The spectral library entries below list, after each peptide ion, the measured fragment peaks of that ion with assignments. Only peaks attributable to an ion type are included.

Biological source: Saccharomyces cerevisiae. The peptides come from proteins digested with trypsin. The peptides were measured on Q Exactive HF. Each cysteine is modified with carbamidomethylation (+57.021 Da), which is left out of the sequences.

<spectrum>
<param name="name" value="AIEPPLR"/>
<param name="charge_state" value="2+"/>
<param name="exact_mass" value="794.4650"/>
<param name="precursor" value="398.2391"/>
<mz>70.066 86.097 102.055 157.134 175.119 185.129 241.657 288.202 368.230 385.255 465.281 482.308</mz>
<intensity>27 100 8 62 24 12 3 6 6 16 3 35</intensity>
<label>"Imm-P" "Imm-L/I" "Imm-E" "a2" "y1" "b2" "y4²⁺" "y2" "y3-NH3" "y3" "y4-NH3" "y4"</label>
</spectrum>
Confidence in the match: 0.95

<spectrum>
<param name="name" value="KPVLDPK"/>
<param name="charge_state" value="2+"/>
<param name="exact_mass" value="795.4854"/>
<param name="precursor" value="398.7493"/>
<mz>70.066 84.081 101.108 129.102 147.113 169.133 197.128 201.123 209.128 226.155 229.118 244.165 326.171 454.266 525.341 553.333 668.397</mz>
<intensity>55 100 7 42 20 14 9 3 3 17 4 71 7 4 4 3 2</intensity>
<label>"Imm-P" "Imm-K-NH3" "a1" "y1-H2O" "y1" "int. PV-CO" "int. PV" "int. LD-CO" "b2-NH3" "b2" "int. LD" "y2" "int. LDP" "y4-H2O" "a5" "b5" "y6"</label>
</spectrum>
Confidence in the match: 0.90